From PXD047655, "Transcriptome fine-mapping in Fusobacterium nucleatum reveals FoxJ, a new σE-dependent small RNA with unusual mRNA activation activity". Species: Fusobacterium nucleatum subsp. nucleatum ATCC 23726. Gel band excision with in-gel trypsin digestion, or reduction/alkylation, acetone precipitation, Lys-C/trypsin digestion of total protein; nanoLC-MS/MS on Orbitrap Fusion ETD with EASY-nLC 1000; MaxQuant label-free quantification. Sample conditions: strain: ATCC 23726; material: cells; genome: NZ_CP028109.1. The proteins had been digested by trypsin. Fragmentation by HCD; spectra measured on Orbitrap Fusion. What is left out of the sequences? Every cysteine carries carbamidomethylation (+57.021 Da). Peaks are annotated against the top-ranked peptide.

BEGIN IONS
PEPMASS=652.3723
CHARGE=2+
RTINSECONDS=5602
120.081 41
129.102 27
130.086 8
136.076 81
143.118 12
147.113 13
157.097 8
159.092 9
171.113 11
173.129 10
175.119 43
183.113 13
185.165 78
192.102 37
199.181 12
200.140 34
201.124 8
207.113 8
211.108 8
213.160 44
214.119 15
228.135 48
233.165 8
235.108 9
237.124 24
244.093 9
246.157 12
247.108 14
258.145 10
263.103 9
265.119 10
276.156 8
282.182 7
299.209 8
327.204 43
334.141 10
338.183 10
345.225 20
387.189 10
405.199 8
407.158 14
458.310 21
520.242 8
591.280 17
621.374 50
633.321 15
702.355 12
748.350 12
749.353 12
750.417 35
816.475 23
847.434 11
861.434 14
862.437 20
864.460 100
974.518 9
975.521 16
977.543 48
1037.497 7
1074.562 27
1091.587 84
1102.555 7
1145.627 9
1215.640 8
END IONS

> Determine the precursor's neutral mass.
It comes to 1302.730 Da, via (m/z − 1.00728) × 2.

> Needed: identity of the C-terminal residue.
Arginine, written R.

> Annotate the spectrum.
y1 +R 175.12, y2 +A 246.16, y3 +V 345.23, y4 +I 458.31, y5 +Y 621.37, y6 +E 750.42, y7 +N 864.46, y8 +L 977.54, y9 +N 1091.59, b2 +VL 213.16, b3 +N 327.20, y7-NH3 847.43, y9-NH3 1074.56, a2 185.17, a3 299.21, int VA-CO 143.12, int VA 171.11, int LN-CO 200.14, int LN 228.14, int NE 244.09, int NEY 407.16, int LNEY 520.24, immonium Y 136.08

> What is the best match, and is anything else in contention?
#1 VLNLNEYIVAR (0.99)
Probably co-isolated: GVGLLLDESIER, charge 2, m/z 650.86; its peaks: b2 157.10, b3 214.12, y5 633.32, y6 748.35, y7 861.43, y8 974.52